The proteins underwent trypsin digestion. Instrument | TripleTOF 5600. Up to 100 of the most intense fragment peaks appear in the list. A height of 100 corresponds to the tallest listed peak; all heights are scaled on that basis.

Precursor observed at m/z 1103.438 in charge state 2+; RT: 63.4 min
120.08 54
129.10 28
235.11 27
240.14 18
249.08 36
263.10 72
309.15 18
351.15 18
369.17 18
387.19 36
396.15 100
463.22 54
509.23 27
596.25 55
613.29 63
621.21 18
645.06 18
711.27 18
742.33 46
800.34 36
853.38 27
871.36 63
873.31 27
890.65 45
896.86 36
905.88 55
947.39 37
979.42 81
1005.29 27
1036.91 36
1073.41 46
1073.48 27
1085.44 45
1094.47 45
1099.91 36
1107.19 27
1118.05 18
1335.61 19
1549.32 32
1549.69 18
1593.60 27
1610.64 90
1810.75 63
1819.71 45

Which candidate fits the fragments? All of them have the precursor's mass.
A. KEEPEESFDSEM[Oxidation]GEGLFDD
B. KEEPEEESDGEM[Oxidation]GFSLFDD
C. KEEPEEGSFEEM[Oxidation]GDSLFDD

Which one? B, KEEPEEESDGEM[Oxidation]GFSLFDD.

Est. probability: 99%
Peaks accounted for: 120.08 = immonium F; 240.14 = b2-H2O; 249.08 = y2; 263.10 = internal-FD; 369.17 = b3-H2O; 387.19 = b3; 509.23 = y4; 596.25 = y5; 613.29 = b5; 742.33 = b6; 800.34 = y7; 853.38 = b7-H2O; 871.36 = b7; 896.86 = b16-H2O(2+); 905.88 = b16(2+); 947.39 = y8; 979.42 = b17(2+); 1036.91 = b18(2+); 1073.41 = b9; 1593.60 = y14; 1610.64 = b14; 1810.75 = b16; 1819.71 = y16